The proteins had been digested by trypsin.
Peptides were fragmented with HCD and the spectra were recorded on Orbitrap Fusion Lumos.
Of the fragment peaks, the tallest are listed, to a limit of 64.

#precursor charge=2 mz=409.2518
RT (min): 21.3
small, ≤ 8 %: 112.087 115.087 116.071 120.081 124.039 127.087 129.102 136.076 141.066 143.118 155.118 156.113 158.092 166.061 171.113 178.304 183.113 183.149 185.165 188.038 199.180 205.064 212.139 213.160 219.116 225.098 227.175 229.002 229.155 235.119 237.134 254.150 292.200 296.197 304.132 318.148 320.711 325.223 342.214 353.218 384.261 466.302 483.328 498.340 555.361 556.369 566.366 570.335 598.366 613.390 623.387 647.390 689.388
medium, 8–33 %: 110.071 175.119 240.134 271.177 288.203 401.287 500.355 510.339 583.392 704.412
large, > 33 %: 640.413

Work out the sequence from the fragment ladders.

The precursor ion (m/z 409.2518, charge 2+) has a neutral mass of 816.489 Da.

y series, reading in from the C-terminus, initial value water plus a proton (19.018):
y1 175.119: +156.101 = R
y2 288.203: +113.084 = L/I
y3 401.287: +113.084 = L/I
y4 500.355: +99.068 = V
y5 647.390: +147.035 = M(+15.99)
y6 704.412: +57.022 = G
End of the y ladder to MH+: 113.08 = L/I

b series, read from the N-terminus, starting from a proton (1.007):
b2 171.113: +170.106 = a gap that fits A + V, or G + L/I (order open)
b3 318.148: +147.035 = M(+15.99)

IGM(ox)VLIR matches; calculated mass 816.489 Da. The ladders do not distinguish L from I.

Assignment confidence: 99%
Identified fragments:
y_1 175.119
y_2 288.203
y_3 401.287
y_4 500.355
y_5 647.390
y_6 704.412
b_2 171.113
b_3 318.148
y_1-NH3 158.092
y_2-NH3 271.177
y_3-NH3 384.261
y_4-NH3 483.328
y_5-CH4SO 583.392
y_6-CH4SO 640.413
b_3-CH4SO 254.150
b_4-CH4SO 353.218
b_5-CH4SO 466.302
a_2 143.118
internal GM(ox)V 304.132
imm(R-NH3) 112.087